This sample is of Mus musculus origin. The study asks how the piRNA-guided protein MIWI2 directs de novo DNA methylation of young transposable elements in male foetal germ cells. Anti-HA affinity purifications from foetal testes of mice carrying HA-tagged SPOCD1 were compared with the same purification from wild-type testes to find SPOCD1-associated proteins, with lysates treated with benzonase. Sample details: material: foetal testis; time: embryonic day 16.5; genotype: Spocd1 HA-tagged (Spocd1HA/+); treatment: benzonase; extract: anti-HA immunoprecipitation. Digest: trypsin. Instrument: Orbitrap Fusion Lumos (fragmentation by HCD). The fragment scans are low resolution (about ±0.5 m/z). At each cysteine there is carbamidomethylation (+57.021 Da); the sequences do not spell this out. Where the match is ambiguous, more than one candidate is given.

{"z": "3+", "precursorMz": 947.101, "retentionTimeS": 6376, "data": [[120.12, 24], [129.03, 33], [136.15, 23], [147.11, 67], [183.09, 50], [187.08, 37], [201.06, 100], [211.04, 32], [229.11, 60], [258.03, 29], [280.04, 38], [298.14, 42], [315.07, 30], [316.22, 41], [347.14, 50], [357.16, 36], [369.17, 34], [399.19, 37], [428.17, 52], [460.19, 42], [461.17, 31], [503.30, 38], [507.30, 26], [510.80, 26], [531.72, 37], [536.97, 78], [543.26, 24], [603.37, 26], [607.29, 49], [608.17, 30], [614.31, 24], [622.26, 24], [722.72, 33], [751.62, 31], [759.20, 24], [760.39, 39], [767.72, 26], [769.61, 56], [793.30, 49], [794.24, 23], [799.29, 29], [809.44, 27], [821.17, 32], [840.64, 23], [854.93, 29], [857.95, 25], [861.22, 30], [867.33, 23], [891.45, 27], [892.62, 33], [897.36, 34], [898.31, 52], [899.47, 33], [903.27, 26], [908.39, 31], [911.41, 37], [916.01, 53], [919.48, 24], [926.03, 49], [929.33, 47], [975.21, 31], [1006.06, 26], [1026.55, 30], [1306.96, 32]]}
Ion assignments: y1 +K 147.11; y3 +TV 347.14; y4 +L 460.19; y5 +F 607.29; y7 +AD 793.30; y8 +D 908.39; y9^2 +P 503.30; y10^2 +G 531.72; b2 +EV 229.11; b3 +S 316.22; b5 +VQ 543.26; b13^2 767.72; y1-H2O 129.03; y8-NH3 891.45; b2-H2O 211.04; a2 201.06; immonium F 120.12; y7+i 794.24
Suggested sequence: EVSVQFLNRDDDDEDGPDADFLTVK (0.99)
Intensity explained: 32% | Bonds covered: 12 of 24 | From protein: Probable ATP-dependent RNA helicase DDX10 (Ddx10, Q80Y44) | Order taken from the database: E1-V2, V4-Q5, F6-D13, E14-D15, A19-D20, T23-V24